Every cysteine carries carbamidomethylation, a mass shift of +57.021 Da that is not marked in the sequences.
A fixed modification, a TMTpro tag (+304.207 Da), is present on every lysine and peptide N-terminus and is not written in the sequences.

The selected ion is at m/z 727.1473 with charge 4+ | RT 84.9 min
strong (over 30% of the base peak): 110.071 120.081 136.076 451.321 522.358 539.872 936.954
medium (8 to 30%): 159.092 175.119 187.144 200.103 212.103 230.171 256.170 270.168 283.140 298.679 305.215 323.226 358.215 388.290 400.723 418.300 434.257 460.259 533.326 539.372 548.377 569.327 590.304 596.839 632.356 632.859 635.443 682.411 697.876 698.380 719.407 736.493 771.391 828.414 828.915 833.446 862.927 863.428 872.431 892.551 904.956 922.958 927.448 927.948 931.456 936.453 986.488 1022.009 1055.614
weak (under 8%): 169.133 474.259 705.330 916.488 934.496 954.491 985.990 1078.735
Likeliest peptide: YTLPLYHAMM[Oxidation]GGSEVAQTLAK
Est. probability: 0.80
Alternatives: YTLPLYHAM[Oxidation]MGGSEVAQTLAK (0.10)
From protein: Aminopeptidase B (RNPEP, Q9H4A4) | Location: 603-623 | Taxon: Homo sapiens | Precursor neutral mass: 2904.560 Da
What each peak is for the first candidate: y1 (451.32); y2 (522.36); y3 (635.44); y4 (736.49); b2 (569.33); b3 (682.41); b5 (892.55); b6 (1055.61); b7 2+ (596.84); b8 2+ (632.36); b9 2+ (697.88); b10 2+ (771.39); b12 2+ (828.41); b14 2+ (936.45); b15 2+ (985.99); b13-H2O 2+ (862.93); b14-H2O 2+ (927.45); int AQ (200.10); immonium H (110.07); immonium Y (136.08); cleaved tag (305.22); b8 2+ 13C (632.86); b9 2+ 13C (698.38); b12 2+ 13C (828.92); b13-H2O 2+ 13C (863.43); b14 2+ 13C (936.95)

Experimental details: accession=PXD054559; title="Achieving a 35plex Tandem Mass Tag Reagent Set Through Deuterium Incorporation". In terms of species, the sample is from Homo sapiens. The proteins were cleaved with trypsin. Which fragmentation method? HCD.